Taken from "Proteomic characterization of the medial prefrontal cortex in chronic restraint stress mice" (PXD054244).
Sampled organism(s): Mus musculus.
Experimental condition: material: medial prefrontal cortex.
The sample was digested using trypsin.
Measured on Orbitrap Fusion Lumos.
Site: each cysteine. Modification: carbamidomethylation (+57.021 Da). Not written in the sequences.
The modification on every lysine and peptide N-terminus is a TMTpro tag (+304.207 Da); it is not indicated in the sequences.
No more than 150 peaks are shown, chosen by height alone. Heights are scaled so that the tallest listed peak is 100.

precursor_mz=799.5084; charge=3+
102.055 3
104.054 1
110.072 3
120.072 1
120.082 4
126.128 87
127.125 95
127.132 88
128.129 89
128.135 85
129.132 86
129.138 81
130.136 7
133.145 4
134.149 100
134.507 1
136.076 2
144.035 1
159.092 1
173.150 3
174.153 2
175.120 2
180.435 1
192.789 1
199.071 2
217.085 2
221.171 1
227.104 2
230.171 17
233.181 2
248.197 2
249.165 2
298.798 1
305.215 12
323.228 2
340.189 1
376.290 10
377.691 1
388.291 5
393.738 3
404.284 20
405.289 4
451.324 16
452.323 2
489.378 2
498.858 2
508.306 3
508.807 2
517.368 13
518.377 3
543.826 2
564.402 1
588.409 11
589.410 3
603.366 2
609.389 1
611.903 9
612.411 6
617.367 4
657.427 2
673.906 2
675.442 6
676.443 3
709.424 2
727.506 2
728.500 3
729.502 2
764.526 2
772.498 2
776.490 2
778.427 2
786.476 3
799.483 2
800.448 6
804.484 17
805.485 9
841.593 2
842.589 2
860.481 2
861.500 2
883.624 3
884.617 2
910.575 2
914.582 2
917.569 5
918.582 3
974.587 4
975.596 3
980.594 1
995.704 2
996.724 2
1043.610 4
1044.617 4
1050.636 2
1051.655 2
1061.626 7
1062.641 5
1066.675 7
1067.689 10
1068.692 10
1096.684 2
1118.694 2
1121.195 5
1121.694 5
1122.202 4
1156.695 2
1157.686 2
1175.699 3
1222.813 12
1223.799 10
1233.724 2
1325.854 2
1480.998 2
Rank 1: VIASELGSLPELKK (confidence 99%)
Molecular formula: C91[13C]21H193N19[15N]6O30
Calculated monoisotopic mass: 2395.4872 Da
Precursor error: +6.7 ppm
Bond coverage: 12 of 13
Marked peaks:
102.055  imm E
126.128  reporter ion
127.125  reporter ion
127.132  reporter ion
128.129  reporter ion
128.135  reporter ion
129.132  reporter ion
129.138  reporter ion
130.136  reporter ion
133.145  reporter ion
134.149  reporter ion
199.071  int. SE-H2O
217.085  int. SE
227.104  int. PE
305.215  intact tag
340.189  int. LPE
376.290  a1
404.284  b1
405.289  b1 iso1
451.324  y1
452.323  y1 iso1
489.378  a2
498.858  y3 2+
517.368  b2
588.409  b3
589.410  b3 iso1
611.903  y5 2+
612.411  y5 2+ iso1
657.427  b4-H2O
675.442  b4
676.443  b4 iso1
772.498  int. PELK
776.490  a5
786.476  b5-H2O
804.484  b5
805.485  b5 iso1
883.624  y2
917.569  b6
974.587  b7
975.596  b7 iso1
996.724  y3
1043.610  b8-H2O
1044.617  b8-H2O iso1
1061.626  b8
1156.695  b9-H2O
1222.813  y5